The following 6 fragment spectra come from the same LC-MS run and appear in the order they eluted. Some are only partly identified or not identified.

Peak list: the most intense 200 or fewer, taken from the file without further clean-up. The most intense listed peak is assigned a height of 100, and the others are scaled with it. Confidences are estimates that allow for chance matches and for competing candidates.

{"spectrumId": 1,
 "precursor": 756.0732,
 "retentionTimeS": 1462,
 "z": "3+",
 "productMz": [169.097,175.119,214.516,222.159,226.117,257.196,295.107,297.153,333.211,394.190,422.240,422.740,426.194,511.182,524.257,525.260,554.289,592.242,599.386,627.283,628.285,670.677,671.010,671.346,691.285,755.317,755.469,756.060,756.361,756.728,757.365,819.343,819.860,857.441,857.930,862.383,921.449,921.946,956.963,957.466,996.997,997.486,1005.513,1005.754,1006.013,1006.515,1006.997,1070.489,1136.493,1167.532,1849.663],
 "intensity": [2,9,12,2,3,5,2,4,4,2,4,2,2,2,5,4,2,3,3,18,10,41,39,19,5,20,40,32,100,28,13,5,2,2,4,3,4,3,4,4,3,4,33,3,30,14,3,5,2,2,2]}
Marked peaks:
- y1, 175.119
- y8²⁺, 422.240
- y15²⁺, 857.441
- y16²⁺, 921.449
- y18²⁺, 1005.513
- y18³⁺, 670.677
- b2, 257.196
- y18-NH3²⁺, 996.997
- PAQ internal, 297.153
- PAQEK internal, 554.289
- y8²⁺ M+1, 422.740
- y18³⁺ M+1, 671.010
- y18³⁺ M+2, 671.346
- y16²⁺ M+1, 921.946
- y18²⁺ M+1, 1006.013
- y18²⁺ M+2, 1006.515
Hits:
1. KKPAQEKPSQWDTSRGPVAR (0.90)
Modified residues: none | Formula: C98H160N32O30 | Mass error: -0.0 ppm | Explained intensity: 38% | Bonds covered: 5 of 19 | Species: Mus musculus | Precursor neutral mass: 2265.198 Da | Order taken from the database: P3-A4, E6-D12, T13-A19

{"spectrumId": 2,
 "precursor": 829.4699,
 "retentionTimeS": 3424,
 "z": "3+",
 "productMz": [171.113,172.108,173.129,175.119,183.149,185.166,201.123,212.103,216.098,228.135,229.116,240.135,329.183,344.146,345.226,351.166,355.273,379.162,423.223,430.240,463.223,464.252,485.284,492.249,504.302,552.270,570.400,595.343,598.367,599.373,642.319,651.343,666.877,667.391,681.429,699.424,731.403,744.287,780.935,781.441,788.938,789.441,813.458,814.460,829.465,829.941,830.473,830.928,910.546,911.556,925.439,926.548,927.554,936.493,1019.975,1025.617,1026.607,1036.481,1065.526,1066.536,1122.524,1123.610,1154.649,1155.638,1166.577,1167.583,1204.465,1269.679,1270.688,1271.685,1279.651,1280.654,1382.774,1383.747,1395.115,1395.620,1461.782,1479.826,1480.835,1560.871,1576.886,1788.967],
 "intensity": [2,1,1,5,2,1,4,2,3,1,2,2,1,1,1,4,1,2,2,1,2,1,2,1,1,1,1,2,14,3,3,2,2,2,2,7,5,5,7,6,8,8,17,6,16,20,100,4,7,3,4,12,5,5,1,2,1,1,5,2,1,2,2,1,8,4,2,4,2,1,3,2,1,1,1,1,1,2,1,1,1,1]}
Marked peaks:
- y1, 175.119
- y3, 345.226
- y6, 598.367
- y7, 699.424
- y8, 813.458
- y9, 926.548
- y10, 1025.617
- y11, 1154.649
- y12, 1269.679
- y13, 1382.774
- y14, 1479.826
- y15, 1576.886
- y15²⁺, 788.938
- b3, 355.273
- b5, 570.400
- b8, 910.546
- b9²⁺, 504.302
- b12²⁺, 666.877
- b13, 1461.782
- b13²⁺, 731.403
- b14, 1560.871
- b14²⁺, 780.935
- b6-H2O, 681.429
- b17-NH3²⁺, 936.493
- VA internal, 171.113
- LS-CO internal, 173.129
- LS internal, 201.123
- PN internal, 212.103
- NT internal, 216.098
- IN internal, 228.135
- INT internal, 329.183
- DEV internal, 344.146
- PPID internal, 423.223
- PPIDE internal, 552.270
- y6 M+1, 599.373
- b14²⁺ M+1, 781.441
- y15²⁺ M+1, 789.441
- y8 M+1, 814.460
- b8 M+1, 911.556
- y9 M+1, 927.554
- y12 M+1, 1270.688
- y12 M+2, 1271.685
- y14 M+1, 1480.835
Hits:
1. KLLSKEPNPPIDEVINTPGVVAR (0.99)
Modified residues: none | Formula: C111H188N30O34 | Mass error: -1.0 ppm | Explained intensity: 44% | Bonds covered: 14 of 22 | Species: Mus musculus | Precursor neutral mass: 2485.388 Da | Order taken from the database: K1-L3, S4-K5, E6-N8, P18-V20, V21-A22

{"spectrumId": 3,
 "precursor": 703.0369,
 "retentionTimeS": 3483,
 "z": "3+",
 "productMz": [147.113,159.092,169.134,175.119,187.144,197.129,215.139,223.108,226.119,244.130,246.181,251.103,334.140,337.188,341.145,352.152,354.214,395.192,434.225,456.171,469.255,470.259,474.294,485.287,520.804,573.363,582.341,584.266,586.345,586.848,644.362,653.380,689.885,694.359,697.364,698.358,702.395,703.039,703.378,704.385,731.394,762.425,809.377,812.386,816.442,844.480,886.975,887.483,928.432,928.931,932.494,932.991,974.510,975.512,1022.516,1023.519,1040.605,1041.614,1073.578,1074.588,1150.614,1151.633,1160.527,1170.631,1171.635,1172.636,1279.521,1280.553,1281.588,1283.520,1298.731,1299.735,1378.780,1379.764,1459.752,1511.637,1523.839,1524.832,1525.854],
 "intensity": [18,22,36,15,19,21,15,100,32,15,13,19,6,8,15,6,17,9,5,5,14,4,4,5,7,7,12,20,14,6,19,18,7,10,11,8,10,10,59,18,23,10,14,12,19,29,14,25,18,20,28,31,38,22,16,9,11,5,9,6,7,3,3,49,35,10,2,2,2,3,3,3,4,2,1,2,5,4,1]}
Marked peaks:
- y1, 175.119
- y3, 469.255
- y4, 582.341
- y5, 653.380
- y6, 816.442
- y7, 887.483
- y8, 974.510
- y9, 1073.578
- y10, 1170.631
- y11, 1298.731
- y13, 1523.839
- y13²⁺, 762.425
- y16²⁺, 932.494
- b2, 244.130
- b5, 584.266
- b7, 809.377
- b2-H2O, 226.119
- precursor-NH3³⁺, 697.364
- precursor³⁺, 703.039
- PNE internal, 341.145
- PQK internal, 354.214
- DPNE internal, 456.171
- y3 M+1, 470.259
- y16²⁺ M+1, 932.991
- y8 M+1, 975.512
- y9 M+1, 1074.588
- y10 M+1, 1171.635
- y10 M+2, 1172.636
- y11 M+1, 1299.735
- y13 M+1, 1524.832
Hits:
1. KDPNEPQKPVSAYALFFR (0.99)
Modified residues: none | Formula: C98H147N25O27 | Mass error: -0.5 ppm | Explained intensity: 43% | Bonds covered: 12 of 17 | Precursor neutral mass: 2106.089 Da | Order taken from the database: K1-D2, P3-E5, P6-Q7
Probable second peptide in the scan: TLVNKEEPPKELPPAEPVLSPLEGTK (4+, m/z 703.89): y1 147.113, b2 215.139, y4 434.225, y6 644.362, y7 731.394, y8 844.480, y10 1040.605

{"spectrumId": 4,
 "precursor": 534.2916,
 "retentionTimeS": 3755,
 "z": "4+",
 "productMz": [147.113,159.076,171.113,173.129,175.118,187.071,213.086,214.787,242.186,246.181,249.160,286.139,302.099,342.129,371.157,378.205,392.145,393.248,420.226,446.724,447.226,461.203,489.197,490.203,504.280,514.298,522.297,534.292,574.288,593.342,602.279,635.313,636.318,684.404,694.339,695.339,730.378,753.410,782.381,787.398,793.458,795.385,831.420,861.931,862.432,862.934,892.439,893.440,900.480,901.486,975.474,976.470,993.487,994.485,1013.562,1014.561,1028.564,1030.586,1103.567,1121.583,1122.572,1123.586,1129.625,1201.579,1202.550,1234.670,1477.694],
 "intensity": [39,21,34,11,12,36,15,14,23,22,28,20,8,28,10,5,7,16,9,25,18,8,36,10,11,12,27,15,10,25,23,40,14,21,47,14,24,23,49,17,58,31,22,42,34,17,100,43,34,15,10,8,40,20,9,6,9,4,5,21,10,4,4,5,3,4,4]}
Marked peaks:
- y1, 147.113
- y2, 246.181
- y3, 393.248
- y4, 522.297
- y6, 694.339
- y7, 795.385
- y8, 892.439
- y8²⁺, 446.724
- y9, 993.487
- y10, 1121.583
- y11, 1234.670
- y15²⁺, 861.931
- b2, 171.113
- b7, 753.410
- b8, 900.480
- b9, 1013.562
- y4-H2O, 504.280
- y9-H2O, 975.474
- y10-H2O, 1103.567
- precursor⁴⁺, 534.292
- TG internal, 159.076
- PD internal, 213.086
- LK internal, 242.186
- GDE internal, 302.099
- PDE internal, 342.129
- PTGD internal, 371.157
- DEF internal, 392.145
- PDEF internal, 489.197
- PDEFI internal, 602.279
- PDEFIK internal, 730.378
- y8²⁺ M+1, 447.226
- PDEF internal M+1, 490.203
- y6 M+1, 695.339
- y15²⁺ M+1, 862.432
- y15²⁺ M+2, 862.934
- y8 M+1, 893.440
- b8 M+1, 901.486
- y9-H2O M+1, 976.470
- y9 M+1, 994.485
- b9 M+1, 1014.561
Hits:
1. LGLKPDEFIKTPTGDEFVK (0.99)
Modified residues: none | Formula: C99H156N22O30 | Mass error: +0.7 ppm | Explained intensity: 67% | Bonds covered: 13 of 18 | Species: Mus musculus | Precursor neutral mass: 2133.137 Da | Order taken from the database: L1-G2, L3-K4, P5-E7, G14-D15

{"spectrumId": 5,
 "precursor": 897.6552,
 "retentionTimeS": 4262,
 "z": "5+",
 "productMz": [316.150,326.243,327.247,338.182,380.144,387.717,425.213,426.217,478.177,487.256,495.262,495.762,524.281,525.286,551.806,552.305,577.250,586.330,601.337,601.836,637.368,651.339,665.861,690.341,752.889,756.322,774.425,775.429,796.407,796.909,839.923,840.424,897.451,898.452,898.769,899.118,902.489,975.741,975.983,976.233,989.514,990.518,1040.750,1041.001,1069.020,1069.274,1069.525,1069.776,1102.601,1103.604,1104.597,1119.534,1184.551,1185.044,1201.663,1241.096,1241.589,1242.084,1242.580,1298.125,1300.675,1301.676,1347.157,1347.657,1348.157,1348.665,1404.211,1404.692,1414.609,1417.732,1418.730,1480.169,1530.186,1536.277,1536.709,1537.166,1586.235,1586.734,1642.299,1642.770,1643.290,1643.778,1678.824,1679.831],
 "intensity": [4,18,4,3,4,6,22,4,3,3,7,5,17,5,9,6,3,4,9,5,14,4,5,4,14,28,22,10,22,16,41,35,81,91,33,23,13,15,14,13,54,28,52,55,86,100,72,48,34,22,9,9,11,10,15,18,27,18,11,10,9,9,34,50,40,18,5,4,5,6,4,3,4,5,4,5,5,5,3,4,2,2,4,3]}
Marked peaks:
- y2, 338.182
- y3, 425.213
- y4, 524.281
- y5, 637.368
- y6, 774.425
- y6²⁺, 387.717
- y7, 902.489
- y8, 989.514
- y8²⁺, 495.262
- y9, 1102.601
- y9²⁺, 551.806
- y10, 1201.663
- y10²⁺, 601.337
- y11²⁺, 665.861
- y12, 1417.732
- y13²⁺, 752.889
- y15, 1678.824
- y15²⁺, 839.923
- b3, 326.243
- b5, 586.330
- b14²⁺, 796.407
- b24²⁺, 1347.157
- b30²⁺, 1642.299
- EVS internal, 316.150
- LLME internal, 487.256
- b3 M+1, 327.247
- y3 M+1, 426.217
- y8²⁺ M+1, 495.762
- y4 M+1, 525.286
- y9²⁺ M+1, 552.305
- y10²⁺ M+1, 601.836
- y6 M+1, 775.429
- b14²⁺ M+1, 796.909
- y15²⁺ M+1, 840.424
- y8 M+1, 990.518
- y9 M+1, 1103.604
- b24²⁺ M+1, 1347.657
- b24²⁺ M+2, 1348.157
- b24²⁺ M+3, 1348.665
- y12 M+1, 1418.730
- y15 M+1, 1679.831
Hits:
1. VLLMELEEARGNHVIRDEEVSSADISSSSEVISQHLVSYR (0.90)
Modified residues: none | Formula: C190H311N55O68S | Mass error: +2.4 ppm | Explained intensity: 41% | Bonds covered: 17 of 39 | Species: Mus musculus | Precursor neutral mass: 4483.240 Da | Order taken from the database: V1-L3, M4-E5, L6-V14, I15-D24, Y39-R40

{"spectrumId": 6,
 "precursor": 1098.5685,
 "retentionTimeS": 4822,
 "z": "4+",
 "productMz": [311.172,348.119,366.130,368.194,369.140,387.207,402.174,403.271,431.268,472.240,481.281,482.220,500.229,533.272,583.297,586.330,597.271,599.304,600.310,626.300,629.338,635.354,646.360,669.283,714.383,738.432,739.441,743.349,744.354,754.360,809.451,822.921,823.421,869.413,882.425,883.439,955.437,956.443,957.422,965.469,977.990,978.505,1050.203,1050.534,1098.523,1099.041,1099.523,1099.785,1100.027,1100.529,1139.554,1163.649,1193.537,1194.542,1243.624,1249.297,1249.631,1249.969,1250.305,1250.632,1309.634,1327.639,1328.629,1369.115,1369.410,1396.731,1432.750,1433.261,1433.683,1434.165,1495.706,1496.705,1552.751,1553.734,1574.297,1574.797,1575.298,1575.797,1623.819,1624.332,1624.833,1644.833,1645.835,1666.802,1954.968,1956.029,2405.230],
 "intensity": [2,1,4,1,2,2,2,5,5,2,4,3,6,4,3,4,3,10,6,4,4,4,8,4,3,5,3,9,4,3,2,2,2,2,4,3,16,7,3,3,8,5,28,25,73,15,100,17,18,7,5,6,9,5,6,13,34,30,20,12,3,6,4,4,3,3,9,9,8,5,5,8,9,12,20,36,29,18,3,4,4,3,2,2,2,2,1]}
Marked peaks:
- y6, 743.349
- y8, 955.437
- y10, 1193.537
- y10²⁺, 597.271
- y25²⁺, 1432.750
- y28²⁺, 1574.297
- y29²⁺, 1623.819
- y34³⁺, 1249.297
- b4, 431.268
- b6, 646.360
- b6-NH3, 629.338
- a4, 403.271
- PDSSLV internal, 599.304
- PDSSLV internal M+1, 600.310
- y6 M+1, 744.354
- y8 M+1, 956.443
- y10 M+1, 1194.542
- y34³⁺ M+1, 1249.631
- y34³⁺ M+2, 1249.969
- y34³⁺ M+3, 1250.305
- y25²⁺ M+1, 1433.261
- y28²⁺ M+1, 1574.797
- y28²⁺ M+2, 1575.298
- y28²⁺ M+3, 1575.797
- y29²⁺ M+1, 1624.332
- y29²⁺ M+2, 1624.833
Hits:
1. ILGFSQPDSSLVPSVPAVSVHRDEQNLLLVHTPDMPENPR (0.60)
Precursor neutral mass: 4390.245 Da

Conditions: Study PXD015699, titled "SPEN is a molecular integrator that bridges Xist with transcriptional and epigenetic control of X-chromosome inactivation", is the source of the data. The specimen is from Mus musculus. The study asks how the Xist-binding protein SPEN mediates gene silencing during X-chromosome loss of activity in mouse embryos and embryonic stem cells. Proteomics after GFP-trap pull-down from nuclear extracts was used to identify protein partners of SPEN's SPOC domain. Recorded for this sample: material: nuclear extract; extract: GFP-trap immunoprecipitate. Proteolytic enzyme: trypsin. How were the spectra acquired? On Q Exactive HF-X, using HCD.